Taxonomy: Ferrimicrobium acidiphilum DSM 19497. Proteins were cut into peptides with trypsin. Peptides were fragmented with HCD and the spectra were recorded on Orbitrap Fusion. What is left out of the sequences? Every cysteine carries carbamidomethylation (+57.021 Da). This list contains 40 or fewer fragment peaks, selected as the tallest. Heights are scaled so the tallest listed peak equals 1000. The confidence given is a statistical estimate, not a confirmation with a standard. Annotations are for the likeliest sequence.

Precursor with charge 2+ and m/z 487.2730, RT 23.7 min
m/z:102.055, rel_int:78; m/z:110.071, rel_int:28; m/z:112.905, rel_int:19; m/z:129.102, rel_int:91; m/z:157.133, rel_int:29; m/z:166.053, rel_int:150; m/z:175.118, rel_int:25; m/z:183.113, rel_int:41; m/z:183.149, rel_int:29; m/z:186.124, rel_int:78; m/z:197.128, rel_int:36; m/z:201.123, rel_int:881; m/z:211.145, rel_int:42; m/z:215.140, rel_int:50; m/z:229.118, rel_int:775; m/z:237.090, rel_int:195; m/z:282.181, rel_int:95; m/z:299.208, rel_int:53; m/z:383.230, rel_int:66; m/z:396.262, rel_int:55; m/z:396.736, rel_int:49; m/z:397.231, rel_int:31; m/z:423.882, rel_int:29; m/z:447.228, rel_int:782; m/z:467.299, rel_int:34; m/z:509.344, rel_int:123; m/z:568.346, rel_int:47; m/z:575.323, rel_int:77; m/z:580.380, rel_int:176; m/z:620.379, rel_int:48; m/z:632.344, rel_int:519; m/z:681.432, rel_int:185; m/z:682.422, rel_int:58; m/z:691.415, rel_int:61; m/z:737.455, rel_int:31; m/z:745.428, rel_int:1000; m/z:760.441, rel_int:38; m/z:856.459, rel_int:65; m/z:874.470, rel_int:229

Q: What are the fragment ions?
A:
102.055 imm E
166.053 y1
183.149 int. PI-CO
186.124 int. GK
201.123 a2
211.145 int. PI
229.118 b2
237.090 y2
282.181 int. PIA
299.208 int. LGK
383.230 y4-CH4SO
396.262 int. LGKP
447.228 y4
568.346 y6-CH4SO
575.323 y5
632.344 y6
681.432 y7-CH4SO
737.455 b7
745.428 y7
856.459 y8-H2O
874.470 y8

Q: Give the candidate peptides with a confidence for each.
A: {"VELGKPIAM(ox)": "99%"}

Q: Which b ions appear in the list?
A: b2 and b7.

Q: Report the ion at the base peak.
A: m/z: 745.428 | Ion: y7 | Description: the last 7 residues (LGKPIAM), charge 1+

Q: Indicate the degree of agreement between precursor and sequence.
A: Referenced to the computed m/z of 487.2730, the error is 0.0 ppm.